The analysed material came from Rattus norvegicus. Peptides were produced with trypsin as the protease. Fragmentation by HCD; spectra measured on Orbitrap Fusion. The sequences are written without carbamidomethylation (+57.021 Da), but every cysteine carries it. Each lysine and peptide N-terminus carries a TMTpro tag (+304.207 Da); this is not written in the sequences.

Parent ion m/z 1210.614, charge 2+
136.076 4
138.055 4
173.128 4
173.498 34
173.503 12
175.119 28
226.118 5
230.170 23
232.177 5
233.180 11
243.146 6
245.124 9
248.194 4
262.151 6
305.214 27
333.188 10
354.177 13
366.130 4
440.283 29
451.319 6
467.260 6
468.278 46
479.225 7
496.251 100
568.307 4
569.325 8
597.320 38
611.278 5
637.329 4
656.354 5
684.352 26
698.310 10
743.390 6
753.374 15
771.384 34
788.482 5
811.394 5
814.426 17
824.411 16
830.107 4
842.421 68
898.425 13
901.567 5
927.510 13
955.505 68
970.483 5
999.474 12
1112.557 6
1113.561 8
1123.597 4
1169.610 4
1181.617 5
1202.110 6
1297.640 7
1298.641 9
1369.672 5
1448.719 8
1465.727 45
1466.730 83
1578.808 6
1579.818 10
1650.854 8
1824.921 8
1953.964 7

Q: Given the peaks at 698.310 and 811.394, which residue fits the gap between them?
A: Gap of 113.084 observed, consistent with residue mass 113.084 for leucine or isoleucine (L/I).

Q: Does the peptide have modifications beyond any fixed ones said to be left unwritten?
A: No modifications to list.

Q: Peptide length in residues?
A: A total of 20 residues.

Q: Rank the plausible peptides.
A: YESSALPAGQLTSLSDYASR
Probability correct: 99%

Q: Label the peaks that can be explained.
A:
| m/z | ion |
|---|---|
| 136.076 | immonium Y |
| 175.119 | y1 |
| 226.118 | internal PAG |
| 245.124 | y2-NH3 |
| 262.151 | y2 |
| 305.214 | intact tag |
| 333.188 | y3 |
| 354.177 | internal PAGQ |
| 366.130 | internal SDY |
| 440.283 | a1 |
| 467.260 | internal PAGQL |
| 468.278 | b1 |
| 479.225 | y4-NH3 |
| 496.251 | y4 |
| 568.307 | internal PAGQLT |
| 569.325 | a2 |
| 597.320 | b2 |
| 611.278 | y5 |
| 656.354 | a3 |
| 684.352 | b3 |
| 698.310 | y6 |
| 743.390 | a4 |
| 753.374 | b4-H2O |
| 771.384 | b4 |
| 811.394 | y7 |
| 814.426 | a5 |
| 824.411 | b5-H2O |
| 842.421 | b5 |
| 898.425 | y8 |
| 927.510 | a6 |
| 955.505 | b6 |
| 999.474 | y9 |
| 1112.557 | y10 |
| 1123.597 | b8 |
| 1202.110 | precursor-NH3^2+ |
| 1297.640 | y12 |
| 1298.641 | y12 iso1 |
| 1465.727 | y14 |
| 1578.808 | y15 |
| 1579.818 | y15 iso1 |

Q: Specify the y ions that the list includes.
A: y1, y2, y3, y4, y5, y6, y7, y8, y9, y10, y12, y14 and y15.

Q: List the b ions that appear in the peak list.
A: b1, b2, b3, b4, b5, b6 and b8.

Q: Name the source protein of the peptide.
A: Heat shock protein 75 kDa, mitochondrial (Trap1, Q5XHZ0), residues 472 to 491.

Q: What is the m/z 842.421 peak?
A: Peak at m/z 842.421, assigned b5: the first 5 residues (YESSA), charge 1+.